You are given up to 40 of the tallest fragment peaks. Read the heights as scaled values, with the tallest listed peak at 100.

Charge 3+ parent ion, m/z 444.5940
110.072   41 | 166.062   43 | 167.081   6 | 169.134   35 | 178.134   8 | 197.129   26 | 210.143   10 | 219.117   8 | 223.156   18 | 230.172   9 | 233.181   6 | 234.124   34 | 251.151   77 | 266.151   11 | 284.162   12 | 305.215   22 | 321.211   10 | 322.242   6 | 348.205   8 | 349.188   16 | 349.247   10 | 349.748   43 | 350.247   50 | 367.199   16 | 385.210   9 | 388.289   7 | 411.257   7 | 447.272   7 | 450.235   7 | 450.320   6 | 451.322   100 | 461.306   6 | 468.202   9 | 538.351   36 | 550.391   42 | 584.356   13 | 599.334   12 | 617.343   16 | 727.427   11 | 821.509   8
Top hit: IHPVSTM[+15.9949]VK[+304.2071], 99%
Modifications: oxidation on M7 and a TMTpro tag on K9; Mass error: -0.1 ppm; Intensity explained: 45%; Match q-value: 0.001; Source protein: L-lactate dehydrogenase B chain (Ldhb, P16125)
Fragment ions: Imm-H 110.072, a2 223.156, b2 251.151, int(PVS-H2O) 266.151, int(PVS) 284.162, cleaved tag 305.215, b3 348.205, int(PVST) 385.210, b4 447.272, y1 451.322, y2 550.391, b6-H2O 617.343, y5-CH4SO 821.509

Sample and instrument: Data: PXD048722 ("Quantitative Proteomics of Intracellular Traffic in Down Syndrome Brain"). Source species: Mus musculus. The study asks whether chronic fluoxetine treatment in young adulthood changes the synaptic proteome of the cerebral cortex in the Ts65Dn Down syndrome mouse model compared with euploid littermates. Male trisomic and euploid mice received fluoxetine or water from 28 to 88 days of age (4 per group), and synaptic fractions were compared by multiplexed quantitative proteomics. Experimental condition: strain: Ts65Dn x B6C3F1 offspring; material: cerebral cortex synaptic fraction; extract: Triton-insoluble synaptic fraction. Enzymatic digestion was performed using trypsin. What were the spectra measured on? Orbitrap Fusion.